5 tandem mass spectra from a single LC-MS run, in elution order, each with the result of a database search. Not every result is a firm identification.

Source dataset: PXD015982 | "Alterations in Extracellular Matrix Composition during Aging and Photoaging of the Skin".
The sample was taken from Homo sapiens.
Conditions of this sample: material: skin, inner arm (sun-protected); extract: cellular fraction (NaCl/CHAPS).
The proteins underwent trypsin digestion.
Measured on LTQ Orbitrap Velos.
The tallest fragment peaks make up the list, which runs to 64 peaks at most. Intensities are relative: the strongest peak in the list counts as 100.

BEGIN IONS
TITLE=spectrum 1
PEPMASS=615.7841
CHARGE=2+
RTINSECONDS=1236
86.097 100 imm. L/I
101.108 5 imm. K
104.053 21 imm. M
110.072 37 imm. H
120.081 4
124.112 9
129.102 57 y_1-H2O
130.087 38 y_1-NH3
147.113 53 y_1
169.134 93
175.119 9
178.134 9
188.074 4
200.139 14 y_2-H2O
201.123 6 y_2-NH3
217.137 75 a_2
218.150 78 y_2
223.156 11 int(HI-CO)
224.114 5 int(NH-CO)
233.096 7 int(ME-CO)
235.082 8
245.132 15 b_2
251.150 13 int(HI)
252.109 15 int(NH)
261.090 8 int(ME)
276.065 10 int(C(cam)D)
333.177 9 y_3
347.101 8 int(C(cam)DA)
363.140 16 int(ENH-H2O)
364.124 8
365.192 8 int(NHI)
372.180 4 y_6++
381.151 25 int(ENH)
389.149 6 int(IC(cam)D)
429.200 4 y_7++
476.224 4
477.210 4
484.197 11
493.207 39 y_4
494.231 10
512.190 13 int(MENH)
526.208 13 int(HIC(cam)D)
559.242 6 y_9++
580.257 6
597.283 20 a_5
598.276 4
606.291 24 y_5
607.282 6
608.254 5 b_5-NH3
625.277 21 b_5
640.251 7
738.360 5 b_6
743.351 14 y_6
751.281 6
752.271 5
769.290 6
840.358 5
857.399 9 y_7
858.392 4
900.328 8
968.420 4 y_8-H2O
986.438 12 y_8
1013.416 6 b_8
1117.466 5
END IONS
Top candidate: IMENHIC(cam)DAK
Confidence: 99%

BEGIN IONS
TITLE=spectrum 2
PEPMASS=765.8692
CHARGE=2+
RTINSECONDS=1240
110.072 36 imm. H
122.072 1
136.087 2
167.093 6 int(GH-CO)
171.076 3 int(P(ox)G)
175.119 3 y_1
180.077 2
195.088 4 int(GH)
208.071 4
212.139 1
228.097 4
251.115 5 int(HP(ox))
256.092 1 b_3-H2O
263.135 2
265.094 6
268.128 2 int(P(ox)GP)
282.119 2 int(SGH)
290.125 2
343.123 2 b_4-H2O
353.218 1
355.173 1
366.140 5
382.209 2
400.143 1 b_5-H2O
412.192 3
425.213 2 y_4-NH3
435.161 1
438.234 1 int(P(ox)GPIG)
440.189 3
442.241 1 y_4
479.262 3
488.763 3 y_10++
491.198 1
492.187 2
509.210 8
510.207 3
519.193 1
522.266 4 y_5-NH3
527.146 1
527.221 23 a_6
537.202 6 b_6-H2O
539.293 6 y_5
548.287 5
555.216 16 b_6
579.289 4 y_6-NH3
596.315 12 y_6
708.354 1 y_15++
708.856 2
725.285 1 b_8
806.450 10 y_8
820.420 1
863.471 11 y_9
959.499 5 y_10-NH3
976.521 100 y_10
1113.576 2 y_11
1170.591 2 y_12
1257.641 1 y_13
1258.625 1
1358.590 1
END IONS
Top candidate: DGTSGHP(ox)GPIGPP(ox)GPR
Confidence: 70%
Also possible: something unlisted (30%)

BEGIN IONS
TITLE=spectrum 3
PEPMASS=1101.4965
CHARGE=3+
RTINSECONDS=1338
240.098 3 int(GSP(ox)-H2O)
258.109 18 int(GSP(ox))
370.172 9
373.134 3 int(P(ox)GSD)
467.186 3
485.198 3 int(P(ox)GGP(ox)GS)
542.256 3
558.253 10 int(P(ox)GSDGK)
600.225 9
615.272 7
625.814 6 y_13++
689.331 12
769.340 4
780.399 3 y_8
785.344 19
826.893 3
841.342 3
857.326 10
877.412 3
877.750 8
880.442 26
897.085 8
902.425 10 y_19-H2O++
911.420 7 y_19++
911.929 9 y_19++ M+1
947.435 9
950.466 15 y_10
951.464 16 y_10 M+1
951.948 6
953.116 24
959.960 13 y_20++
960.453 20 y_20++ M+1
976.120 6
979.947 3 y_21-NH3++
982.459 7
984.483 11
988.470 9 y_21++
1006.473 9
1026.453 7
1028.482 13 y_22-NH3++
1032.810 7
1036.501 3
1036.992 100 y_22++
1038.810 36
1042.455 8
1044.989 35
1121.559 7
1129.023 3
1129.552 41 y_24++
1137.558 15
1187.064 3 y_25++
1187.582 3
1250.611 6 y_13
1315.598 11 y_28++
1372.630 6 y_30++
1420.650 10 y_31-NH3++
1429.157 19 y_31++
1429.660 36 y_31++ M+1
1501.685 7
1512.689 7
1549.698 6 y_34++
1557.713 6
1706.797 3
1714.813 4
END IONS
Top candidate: GM(ox)PGSP(ox)GGP(ox)GSDGKPGPP(ox)GSQGESGRP(ox)GPP(ox)GPSGPR
Confidence: 20%
Also possible: GMP(ox)GSP(ox)GGP(ox)GSDGKPGPP(ox)GSQGESGRP(ox)GP(ox)PGPSGPR (15%); something unlisted (65%)
Localization is not certain.

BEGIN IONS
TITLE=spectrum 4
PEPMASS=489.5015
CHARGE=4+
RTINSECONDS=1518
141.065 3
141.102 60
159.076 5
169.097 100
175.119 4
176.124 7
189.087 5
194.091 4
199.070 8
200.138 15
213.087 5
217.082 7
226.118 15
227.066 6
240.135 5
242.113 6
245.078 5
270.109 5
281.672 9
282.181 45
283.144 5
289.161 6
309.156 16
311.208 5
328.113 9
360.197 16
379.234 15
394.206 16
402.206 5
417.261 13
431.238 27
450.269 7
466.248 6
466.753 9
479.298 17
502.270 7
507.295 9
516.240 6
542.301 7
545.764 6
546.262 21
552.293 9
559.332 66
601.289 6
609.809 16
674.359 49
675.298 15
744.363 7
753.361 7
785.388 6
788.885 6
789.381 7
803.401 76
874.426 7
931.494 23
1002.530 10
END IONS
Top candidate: none found

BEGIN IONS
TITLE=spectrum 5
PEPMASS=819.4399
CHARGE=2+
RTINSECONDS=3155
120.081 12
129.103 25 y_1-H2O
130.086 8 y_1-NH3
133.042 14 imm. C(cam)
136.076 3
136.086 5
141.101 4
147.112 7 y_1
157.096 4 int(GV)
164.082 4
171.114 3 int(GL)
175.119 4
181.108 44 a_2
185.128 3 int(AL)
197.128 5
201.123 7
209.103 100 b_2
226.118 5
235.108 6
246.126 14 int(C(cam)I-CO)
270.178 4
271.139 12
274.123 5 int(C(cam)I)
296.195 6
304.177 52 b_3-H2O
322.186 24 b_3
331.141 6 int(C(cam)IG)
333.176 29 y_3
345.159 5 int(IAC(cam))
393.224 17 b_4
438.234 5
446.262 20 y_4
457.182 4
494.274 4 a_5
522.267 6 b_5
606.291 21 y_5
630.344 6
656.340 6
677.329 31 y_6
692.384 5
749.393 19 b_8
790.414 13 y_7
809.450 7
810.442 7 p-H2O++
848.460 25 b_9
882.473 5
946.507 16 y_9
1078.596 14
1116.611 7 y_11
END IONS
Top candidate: HALAEGLGVIAC(cam)IGEK
Confidence: 99%